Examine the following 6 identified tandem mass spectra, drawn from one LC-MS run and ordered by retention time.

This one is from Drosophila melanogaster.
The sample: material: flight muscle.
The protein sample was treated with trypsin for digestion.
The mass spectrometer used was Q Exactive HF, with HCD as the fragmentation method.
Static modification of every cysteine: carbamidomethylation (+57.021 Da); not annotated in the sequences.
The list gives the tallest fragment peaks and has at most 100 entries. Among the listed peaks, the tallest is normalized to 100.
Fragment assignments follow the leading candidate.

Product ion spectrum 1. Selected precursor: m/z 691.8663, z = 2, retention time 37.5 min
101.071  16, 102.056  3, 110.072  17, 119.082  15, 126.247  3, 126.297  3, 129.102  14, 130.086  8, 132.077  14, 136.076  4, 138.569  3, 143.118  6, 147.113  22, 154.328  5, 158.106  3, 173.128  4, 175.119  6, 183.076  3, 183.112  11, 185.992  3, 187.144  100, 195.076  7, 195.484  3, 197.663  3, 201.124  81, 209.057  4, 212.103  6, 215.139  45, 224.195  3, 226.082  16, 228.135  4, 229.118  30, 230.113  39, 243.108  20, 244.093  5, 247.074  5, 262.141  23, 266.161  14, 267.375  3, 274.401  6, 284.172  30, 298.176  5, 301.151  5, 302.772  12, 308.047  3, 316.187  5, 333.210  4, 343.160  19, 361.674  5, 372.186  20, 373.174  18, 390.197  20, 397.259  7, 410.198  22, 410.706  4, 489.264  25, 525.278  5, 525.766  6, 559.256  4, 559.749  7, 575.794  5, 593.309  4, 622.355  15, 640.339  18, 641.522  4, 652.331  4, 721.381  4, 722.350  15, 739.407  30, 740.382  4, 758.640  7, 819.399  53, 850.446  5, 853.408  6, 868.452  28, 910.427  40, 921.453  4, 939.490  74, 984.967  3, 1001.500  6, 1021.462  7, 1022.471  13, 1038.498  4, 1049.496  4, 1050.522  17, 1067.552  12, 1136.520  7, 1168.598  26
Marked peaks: 147.113: y1+, 284.172: y2+, 397.259: y3+, 640.339: y5+, 739.407: y6+, 868.452: y7+, 939.490: y8+, 1067.552: y9+, 1168.598: y10+, 215.139: b2+, 316.187: b3+, 129.102: y1-H2O+, 130.086: y1-NH3+, 266.161: y2-H2O+, 850.446: y7-H2O+, 1050.522: y9-NH3+, 525.278: y9-H2O++, 525.766: y9-NH3++, 575.794: y10-H2O++, 298.176: b3-H2O+, 187.144: a2+, 301.151: int TQA, 343.160: int EVN, 101.071: imm(Q), 102.056: imm(E), 110.072: imm(H)
Likeliest peptide: TLTQAEVNEIHK, probability 0.99
Likely co-fragmented peptide: MDSTEPPYSEAR [z=2] - 175.119: y1+, 247.074: b2+, 722.350: y6+, 819.399: y7+, 1049.496: y9+, 1136.520: y10+

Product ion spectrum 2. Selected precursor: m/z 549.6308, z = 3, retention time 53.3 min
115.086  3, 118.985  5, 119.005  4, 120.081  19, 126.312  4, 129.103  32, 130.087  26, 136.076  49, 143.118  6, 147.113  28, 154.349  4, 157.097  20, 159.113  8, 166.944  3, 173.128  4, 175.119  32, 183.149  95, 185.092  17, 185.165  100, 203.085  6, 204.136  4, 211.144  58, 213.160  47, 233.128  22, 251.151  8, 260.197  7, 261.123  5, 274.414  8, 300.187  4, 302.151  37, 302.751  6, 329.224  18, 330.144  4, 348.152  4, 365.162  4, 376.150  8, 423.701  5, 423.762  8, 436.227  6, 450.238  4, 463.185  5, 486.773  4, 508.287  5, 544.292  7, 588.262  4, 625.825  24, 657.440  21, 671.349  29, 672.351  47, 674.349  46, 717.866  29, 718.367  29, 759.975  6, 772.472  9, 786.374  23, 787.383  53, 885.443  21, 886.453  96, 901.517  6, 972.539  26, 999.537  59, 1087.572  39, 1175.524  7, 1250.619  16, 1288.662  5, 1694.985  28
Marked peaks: 147.113: y1+, 260.197: y2+, 657.440: y6+, 329.224: y6++, 772.472: y7+, 901.517: y8+, 972.539: y9+, 486.773: y9++, 1087.572: y10+, 544.292: y10++, 625.825: y11++, 674.349: y12++, 717.866: y13++, 213.160: b2+, 300.187: b3+, 129.103: y1-H2O+, 130.087: y1-NH3+, 185.165: a2+, 330.144: int SPY-H2O, 348.152: int SPY, 376.150: int PYD, 463.185: int SPYD, 136.076: imm(Y), 718.367: y13++ isotope
Likeliest peptide: VLSPYDAEDARGLLK, probability 0.99

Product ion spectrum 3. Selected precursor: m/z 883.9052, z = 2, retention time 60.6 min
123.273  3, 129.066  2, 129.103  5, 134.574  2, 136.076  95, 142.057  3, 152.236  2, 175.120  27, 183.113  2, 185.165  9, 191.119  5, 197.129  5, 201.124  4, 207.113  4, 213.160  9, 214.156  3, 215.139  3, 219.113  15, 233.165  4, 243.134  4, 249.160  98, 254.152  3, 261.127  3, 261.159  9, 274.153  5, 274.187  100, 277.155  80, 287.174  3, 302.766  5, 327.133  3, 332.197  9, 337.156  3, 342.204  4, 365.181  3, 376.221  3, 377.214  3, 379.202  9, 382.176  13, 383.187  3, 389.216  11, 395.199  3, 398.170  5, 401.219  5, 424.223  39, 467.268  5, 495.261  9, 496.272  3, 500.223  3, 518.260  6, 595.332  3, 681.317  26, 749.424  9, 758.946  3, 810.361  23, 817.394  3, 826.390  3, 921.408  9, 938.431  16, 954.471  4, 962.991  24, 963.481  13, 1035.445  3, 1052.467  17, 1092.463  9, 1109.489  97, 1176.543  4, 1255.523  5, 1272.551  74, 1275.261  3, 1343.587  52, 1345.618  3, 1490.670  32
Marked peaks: 175.120: y1+, 274.187: y2+, 389.216: y3+, 518.260: y4+, 681.317: y5+, 810.361: y6+, 938.431: y7+, 1052.467: y8+, 1109.489: y9+, 1272.551: y10+, 1343.587: y11+, 1490.670: y12+, 277.155: b2+, 424.223: b3+, 495.261: b4+, 921.408: y7-NH3+, 1035.445: y8-NH3+, 1092.463: y9-NH3+, 1255.523: y10-NH3+, 249.160: a2+, 467.268: a4+, 191.119: int FA-CO, 219.113: int FA, 233.165: int LF-CO, 261.159: int LF, 332.197: int LFA, 382.176: int FAY, 136.076: imm(Y)
Likeliest peptide: YLFAYGNQEYEDVR, probability 0.99

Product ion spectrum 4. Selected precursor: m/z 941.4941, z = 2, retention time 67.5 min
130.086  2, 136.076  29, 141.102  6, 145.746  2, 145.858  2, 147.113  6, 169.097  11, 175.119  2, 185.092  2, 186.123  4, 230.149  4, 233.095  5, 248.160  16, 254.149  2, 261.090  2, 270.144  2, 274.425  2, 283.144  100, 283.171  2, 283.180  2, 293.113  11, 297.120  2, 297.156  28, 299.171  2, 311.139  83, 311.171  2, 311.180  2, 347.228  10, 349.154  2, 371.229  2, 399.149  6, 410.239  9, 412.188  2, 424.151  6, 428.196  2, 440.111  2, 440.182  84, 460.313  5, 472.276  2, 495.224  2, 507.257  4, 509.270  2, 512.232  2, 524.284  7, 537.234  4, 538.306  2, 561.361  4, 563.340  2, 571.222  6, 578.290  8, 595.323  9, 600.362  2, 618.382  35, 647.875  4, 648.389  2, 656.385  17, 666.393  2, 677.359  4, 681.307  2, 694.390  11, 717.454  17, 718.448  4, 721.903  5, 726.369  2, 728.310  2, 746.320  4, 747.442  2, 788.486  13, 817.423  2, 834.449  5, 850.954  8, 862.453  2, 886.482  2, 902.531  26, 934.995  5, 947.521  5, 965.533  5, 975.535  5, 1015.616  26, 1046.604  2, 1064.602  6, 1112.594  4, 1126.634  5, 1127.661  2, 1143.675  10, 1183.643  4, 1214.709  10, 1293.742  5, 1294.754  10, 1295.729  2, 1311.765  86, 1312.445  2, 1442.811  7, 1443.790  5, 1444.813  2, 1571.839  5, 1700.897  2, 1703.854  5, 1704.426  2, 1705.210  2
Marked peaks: 147.113: y1+, 248.160: y2+, 347.228: y3+, 460.313: y4+, 561.361: y5+, 618.382: y6+, 717.454: y7+, 788.486: y8+, 902.531: y9+, 1015.616: y10+, 1143.675: y11+, 1214.709: y12+, 1311.765: y13+, 656.385: y13++, 1442.811: y14+, 721.903: y14++, 1571.839: y15+, 311.139: b2+, 440.182: b3+, 571.222: b4+, 130.086: y1-NH3+, 230.149: y2-H2O+, 563.340: y11-H2O++, 1293.742: y13-H2O+, 647.875: y13-NH3++, 283.144: a2+, 412.188: a3+, 141.102: int PA-CO, 169.097: int PA, 233.095: int EM-CO, 261.090: int EM, 293.113: int YE, 297.156: int PAQ, 299.171: int LNA, 371.229: int VGTL, 410.239: int PAQL, 424.151: int YEM, 428.196: int MPAQ, 524.284: int PAQLN, 595.323: int PAQLNA, 136.076: imm(Y)
Likeliest peptide: FYEMPAQLNAVGTLVTK, probability 0.99

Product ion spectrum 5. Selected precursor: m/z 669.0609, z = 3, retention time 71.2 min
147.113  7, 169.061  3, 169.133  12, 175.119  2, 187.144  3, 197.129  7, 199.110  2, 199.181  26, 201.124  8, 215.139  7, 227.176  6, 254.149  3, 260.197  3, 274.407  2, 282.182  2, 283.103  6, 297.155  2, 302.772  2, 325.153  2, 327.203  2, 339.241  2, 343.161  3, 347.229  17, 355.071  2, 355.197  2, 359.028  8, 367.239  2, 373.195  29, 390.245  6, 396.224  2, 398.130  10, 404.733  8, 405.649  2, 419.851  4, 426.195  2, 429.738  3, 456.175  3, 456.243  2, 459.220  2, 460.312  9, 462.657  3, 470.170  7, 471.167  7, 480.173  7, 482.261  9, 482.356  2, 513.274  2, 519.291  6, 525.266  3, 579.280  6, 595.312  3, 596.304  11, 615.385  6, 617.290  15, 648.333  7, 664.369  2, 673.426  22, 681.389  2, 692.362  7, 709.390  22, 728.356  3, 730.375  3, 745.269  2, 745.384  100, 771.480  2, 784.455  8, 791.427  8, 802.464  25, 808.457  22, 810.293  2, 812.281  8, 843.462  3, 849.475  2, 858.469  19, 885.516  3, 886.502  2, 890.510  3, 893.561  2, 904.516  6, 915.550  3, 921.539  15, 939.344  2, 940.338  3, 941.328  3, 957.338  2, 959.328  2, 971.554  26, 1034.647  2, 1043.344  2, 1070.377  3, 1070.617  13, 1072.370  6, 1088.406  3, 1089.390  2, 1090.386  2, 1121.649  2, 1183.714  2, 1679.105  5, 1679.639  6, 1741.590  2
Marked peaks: 147.113: y1+, 390.245: y3+, 519.291: y4+, 648.333: y5+, 745.384: y6+, 373.195: y6++, 858.469: y7+, 429.738: y7++, 971.554: y8+, 1070.617: y9+, 1183.714: y10+, 227.176: b2+, 728.356: y6-NH3+, 199.181: a2+, 254.149: int PVG, 327.203: int NLV, 343.161: int LDN, 456.243: int LDNL, 482.261: int PVGLD, 596.304: int PVGLDN
Likeliest peptide: LLPVGLDNLVLIPEESRK, probability 0.99

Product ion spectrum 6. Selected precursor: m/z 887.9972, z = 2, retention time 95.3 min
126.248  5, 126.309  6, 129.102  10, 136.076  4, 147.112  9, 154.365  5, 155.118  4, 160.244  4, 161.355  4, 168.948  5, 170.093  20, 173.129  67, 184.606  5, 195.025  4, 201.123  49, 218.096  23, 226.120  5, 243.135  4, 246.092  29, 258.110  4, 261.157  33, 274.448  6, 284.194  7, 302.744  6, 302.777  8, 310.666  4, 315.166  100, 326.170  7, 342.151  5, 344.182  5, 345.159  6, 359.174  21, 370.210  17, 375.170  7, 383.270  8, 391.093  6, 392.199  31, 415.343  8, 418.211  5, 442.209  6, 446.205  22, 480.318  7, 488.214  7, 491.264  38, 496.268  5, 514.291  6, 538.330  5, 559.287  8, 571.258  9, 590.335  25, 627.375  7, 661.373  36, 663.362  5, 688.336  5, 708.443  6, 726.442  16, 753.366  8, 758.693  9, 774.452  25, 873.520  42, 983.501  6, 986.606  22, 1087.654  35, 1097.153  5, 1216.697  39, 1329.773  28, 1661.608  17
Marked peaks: 147.112: y1+, 261.157: y2+, 392.199: y3+, 491.264: y4+, 590.335: y5+, 661.373: y6+, 774.452: y7+, 873.520: y8+, 986.606: y9+, 1087.654: y10+, 1216.697: y11+, 1329.773: y12+, 201.123: b2+, 315.166: b3+, 446.205: b4+, 559.287: b5+, 688.336: b6+, 129.102: y1-H2O+, 375.170: y3-NH3+, 173.129: a2+, 418.211: a4+, 218.096: int NM-CO, 243.135: int LE, 246.092: int NM, 284.194: int VLA, 326.170: int LET-H2O, 344.182: int LET, 345.159: int VNM, 359.174: int NML, 488.214: int NMLE
Likeliest peptide: TVNMLETIVLAVVMNK, probability 0.99